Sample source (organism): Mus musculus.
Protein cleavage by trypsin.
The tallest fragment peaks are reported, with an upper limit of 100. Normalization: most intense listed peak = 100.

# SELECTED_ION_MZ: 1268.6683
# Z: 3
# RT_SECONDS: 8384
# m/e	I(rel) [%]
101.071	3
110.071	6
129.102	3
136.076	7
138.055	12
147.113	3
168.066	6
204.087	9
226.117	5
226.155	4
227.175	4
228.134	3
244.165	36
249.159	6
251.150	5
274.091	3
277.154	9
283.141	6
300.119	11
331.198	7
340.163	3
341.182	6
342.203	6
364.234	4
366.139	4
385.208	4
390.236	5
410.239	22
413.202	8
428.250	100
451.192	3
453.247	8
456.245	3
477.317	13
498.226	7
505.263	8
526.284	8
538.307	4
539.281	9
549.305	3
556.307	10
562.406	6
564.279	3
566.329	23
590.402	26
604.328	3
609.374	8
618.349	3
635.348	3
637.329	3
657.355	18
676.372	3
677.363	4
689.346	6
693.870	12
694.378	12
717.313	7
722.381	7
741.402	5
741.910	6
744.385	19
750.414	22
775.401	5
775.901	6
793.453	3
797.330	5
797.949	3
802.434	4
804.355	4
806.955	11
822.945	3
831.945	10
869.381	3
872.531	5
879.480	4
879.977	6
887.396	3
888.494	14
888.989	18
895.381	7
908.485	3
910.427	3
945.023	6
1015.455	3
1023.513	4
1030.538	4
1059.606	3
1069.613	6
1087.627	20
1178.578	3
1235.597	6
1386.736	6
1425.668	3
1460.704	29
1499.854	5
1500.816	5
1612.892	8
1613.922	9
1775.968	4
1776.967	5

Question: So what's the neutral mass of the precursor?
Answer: In daltons, 3802.983, from (m/z − 1.00728) × 3.

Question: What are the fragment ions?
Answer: 101.071 [imm. Q], 110.071 [imm. H], 129.102 [y1-H2O], 136.076 [imm. Y], 147.113 [y1], 226.117 [int QP], 226.155 [y2-H2O], 227.175 [b2], 228.134 [int VQ], 244.165 [y2], 249.159 [int LY-CO], 251.150 [int IH], 277.154 [int LY], 283.141 [int PGQ], 300.119 [int PSD], 331.198 [y3], 340.163 [int PQGG], 342.203 [int DLL], 364.234 [int LIH], 390.236 [int LLY], 410.239 [y4-H2O], 413.202 [int PSDL], 428.250 [y4], 453.247 [int VQPQ], 456.245 [int LDVQ], 477.317 [b4], 505.263 [int DLLY], 526.284 [int PSDLL], 539.281 [y5-NH3], 556.307 [y5], 562.406 [a5], 566.329 [int PQGGLL], 590.402 [b5], 657.355 [y6], 689.346 [int PSDLLY], 693.870 [b13(2+)], 741.402 [b14-H2O(2+)], 741.910 [b14-H2O(2+) 13C], 744.385 [y7], 750.414 [b14(2+)], 797.949 [b15-H2O(2+)], 806.955 [b15(2+)], 872.531 [b8], 879.480 [b16-H2O(2+)], 879.977 [b16-NH3(2+)], 888.494 [b16(2+)], 888.989 [b16(2+) 13C], 895.381 [y8], 945.023 [b17(2+)], 1069.613 [b10-H2O], 1087.627 [b10], 1178.578 [y11], 1235.597 [y12], 1386.736 [b13], 1460.704 [y14], 1612.892 [b15], 1775.968 [b16], 1776.967 [b16 13C]

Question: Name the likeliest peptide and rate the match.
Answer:
1. LLIHIPGQSQPSDLLYILDVQPQGGLLC[+47.9847]STQPSPK, high

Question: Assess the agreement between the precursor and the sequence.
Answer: By calculation the m/z is 1268.6678, which means an error of +0.4 ppm.